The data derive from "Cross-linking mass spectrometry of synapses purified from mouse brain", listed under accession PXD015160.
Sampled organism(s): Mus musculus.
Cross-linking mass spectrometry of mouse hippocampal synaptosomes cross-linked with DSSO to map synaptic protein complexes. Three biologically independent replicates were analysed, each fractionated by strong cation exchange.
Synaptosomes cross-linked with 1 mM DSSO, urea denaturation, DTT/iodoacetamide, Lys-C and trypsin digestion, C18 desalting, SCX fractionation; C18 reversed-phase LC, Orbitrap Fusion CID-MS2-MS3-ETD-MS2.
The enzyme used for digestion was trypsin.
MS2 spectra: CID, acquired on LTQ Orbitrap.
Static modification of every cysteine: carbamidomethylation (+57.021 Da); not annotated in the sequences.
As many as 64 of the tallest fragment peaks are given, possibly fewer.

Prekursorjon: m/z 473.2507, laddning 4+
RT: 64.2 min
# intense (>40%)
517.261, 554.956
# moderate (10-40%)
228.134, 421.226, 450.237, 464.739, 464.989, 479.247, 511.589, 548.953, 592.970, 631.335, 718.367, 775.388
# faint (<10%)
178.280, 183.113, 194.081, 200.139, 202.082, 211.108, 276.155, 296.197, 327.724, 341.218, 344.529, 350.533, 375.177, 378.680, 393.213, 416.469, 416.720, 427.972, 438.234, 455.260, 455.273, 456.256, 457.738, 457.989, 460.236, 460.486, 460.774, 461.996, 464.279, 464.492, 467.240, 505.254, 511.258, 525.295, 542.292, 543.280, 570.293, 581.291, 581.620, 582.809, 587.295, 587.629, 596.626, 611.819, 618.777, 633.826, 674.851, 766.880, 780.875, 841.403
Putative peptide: LNINSSPDEHEPLLRR
Probability correct: 0.99
Mods: none; Chemical formula: C80H132N26O27; Calculated monoisotopic mass: 1888.9755 Da; Precursor error: -1.0 ppm; Backbone bonds with an ion: 10 of 15; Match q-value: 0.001; Protein match: Bone morphogenetic protein receptor type-2 (Bmpr2, O35607); Protein positions: 858-873; Neutral mass: 1888.974 Da; Residues whose order the peaks leave open: H10-E11, P12-R16
Labelled peaks: 200.139 -> a2; 202.082 -> internal NS; 211.108 -> b2-NH3; 228.134 -> b2; 327.724 -> y5²⁺; 341.218 -> b3; 350.533 -> y8³⁺; 416.469 -> y14⁴⁺; 416.720 -> y14⁴⁺+i; 421.226 -> y10³⁺; 438.234 -> b4-NH3; 450.237 -> y11³⁺; 455.260 -> b4; 460.774 -> y7²⁺; 479.247 -> y12³⁺; 517.261 -> y13³⁺; 525.295 -> y8²⁺; 542.292 -> b5; 554.956 -> y14³⁺; 582.809 -> y9²⁺; 592.970 -> y15³⁺; 618.777 -> b11²⁺; 631.335 -> y10²⁺; 674.851 -> y11²⁺; 718.367 -> y12²⁺; 766.880 -> y13-NH3²⁺; 775.388 -> y13²⁺; 841.403 -> b8